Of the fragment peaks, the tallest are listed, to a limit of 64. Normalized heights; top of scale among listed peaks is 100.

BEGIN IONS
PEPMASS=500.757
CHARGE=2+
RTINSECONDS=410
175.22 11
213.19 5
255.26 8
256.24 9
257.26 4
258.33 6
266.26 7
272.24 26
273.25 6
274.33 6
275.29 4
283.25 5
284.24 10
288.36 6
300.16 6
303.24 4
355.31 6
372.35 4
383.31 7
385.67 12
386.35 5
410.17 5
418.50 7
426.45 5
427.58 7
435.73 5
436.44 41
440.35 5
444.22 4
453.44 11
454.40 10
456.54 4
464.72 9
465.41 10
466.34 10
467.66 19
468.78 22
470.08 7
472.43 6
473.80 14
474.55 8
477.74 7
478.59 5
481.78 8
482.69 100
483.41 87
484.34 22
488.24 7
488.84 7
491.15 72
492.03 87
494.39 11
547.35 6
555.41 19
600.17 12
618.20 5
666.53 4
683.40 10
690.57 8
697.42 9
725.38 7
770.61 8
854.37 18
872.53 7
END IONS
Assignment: (+42.01)-STSQTAVHK (prob. 0.99)
PTMs: acetylation on the N-terminus | Species: Magallana gigas | Residues whose order the peaks leave open: none
Fragment ions: 213.19 -> b2-H2O; 266.26 -> y2-H2O; 284.24 -> y2; 300.16 -> b3-H2O; 383.31 -> y3; 436.44 -> y8^2; 492.03 -> precursor-H2O^2; 547.35 -> b5; 555.41 -> y5; 683.40 -> y6; 770.61 -> y7; 854.37 -> b8

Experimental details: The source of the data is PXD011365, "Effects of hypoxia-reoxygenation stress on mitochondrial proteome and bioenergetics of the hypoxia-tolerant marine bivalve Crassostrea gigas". The sample analysed here came from Magallana gigas. Digest: trypsin. The technique used to fragment the peptides was CID. Expect fragment mass errors of up to 0.5 m/z.